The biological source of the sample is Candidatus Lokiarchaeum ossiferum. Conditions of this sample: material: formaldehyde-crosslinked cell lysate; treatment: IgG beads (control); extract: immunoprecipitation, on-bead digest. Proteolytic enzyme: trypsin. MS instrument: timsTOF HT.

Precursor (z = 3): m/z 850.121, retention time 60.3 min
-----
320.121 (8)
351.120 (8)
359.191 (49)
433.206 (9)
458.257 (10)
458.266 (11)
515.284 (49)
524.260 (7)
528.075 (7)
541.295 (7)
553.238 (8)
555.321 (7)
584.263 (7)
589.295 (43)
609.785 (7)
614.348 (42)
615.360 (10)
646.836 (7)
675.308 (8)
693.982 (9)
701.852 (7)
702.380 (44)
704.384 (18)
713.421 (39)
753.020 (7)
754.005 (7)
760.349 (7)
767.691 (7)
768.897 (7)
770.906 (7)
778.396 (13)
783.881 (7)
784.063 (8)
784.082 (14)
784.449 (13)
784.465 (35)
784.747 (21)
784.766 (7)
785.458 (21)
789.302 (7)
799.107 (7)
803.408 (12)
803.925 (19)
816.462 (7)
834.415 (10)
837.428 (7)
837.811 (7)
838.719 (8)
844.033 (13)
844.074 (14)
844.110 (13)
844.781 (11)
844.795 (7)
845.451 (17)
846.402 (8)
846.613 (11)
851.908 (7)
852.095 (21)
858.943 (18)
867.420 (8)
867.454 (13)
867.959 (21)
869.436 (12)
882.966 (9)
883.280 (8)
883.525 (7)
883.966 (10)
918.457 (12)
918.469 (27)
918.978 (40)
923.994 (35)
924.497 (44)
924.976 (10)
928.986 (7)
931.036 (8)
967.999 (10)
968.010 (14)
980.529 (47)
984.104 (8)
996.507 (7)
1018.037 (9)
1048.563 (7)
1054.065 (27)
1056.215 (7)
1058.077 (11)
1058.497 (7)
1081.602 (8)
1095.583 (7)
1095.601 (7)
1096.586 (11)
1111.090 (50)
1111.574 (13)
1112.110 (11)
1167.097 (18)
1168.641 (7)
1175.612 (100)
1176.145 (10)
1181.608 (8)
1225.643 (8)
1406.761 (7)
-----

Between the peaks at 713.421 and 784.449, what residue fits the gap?
Observed difference: 71.028. Matching residue: alanine (A). Residue mass: 71.037.

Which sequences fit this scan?
VVENFLIQHPDIMEVAVVGVPDK
Probability: 99%

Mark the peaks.
y3	359.191
y4	458.257
y5	515.284
b5	589.295
y6	614.348
b11++	646.836
b6	702.380
y7	713.421
b13++	768.897
y8	784.449
y15++	803.408
p-H2O+++	844.110
y16-NH3++	858.943
y16++	867.454
y16++ 13C	867.959
b15++	882.966
y9	883.525
b16++	918.469
b16++ 13C	918.978
y17++	923.994
y17++ 13C	924.497
b17++	968.010
y18++	980.529
y19++	1054.065
b20++	1095.583
y20++	1111.090
y21-NH3++	1167.097
y21++	1175.612